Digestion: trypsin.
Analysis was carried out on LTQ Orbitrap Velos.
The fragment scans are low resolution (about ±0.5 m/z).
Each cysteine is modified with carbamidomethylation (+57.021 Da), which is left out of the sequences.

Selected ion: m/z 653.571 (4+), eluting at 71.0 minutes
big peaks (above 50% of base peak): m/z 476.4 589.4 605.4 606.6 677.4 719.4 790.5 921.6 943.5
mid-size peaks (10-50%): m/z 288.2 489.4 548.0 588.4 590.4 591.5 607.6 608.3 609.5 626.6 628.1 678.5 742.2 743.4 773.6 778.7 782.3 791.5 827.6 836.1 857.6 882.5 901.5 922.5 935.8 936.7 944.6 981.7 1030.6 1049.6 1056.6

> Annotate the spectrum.
288.2 (b2 or y2), 476.4 (y4), 605.4 (y5), 677.4 (b5), 678.5 (b5 isotope), 778.7 (b12²⁺), 782.3 (y13²⁺), 790.5 (b6), 791.5 (b6 isotope), 921.6 (b7), 922.5 (b7 isotope), 935.8 (b15²⁺), 943.5 (y8), 944.6 (y8 isotope), 1049.6 (b8), 1056.6 (y9)

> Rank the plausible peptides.
RMMEEIMKYETLISNHESTIR
ID confidence: very strong, 99%

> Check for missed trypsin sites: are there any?
The missed-cleavage count is 2, with no cut after R1 and K8.

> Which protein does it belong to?
Fibrinogen gamma chain (JEQ12_007052, A0A835ZR75), residues 162 to 182; number of other genes with the same peptide: 1.

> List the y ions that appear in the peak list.
y4, y5, y8, y9 and y13.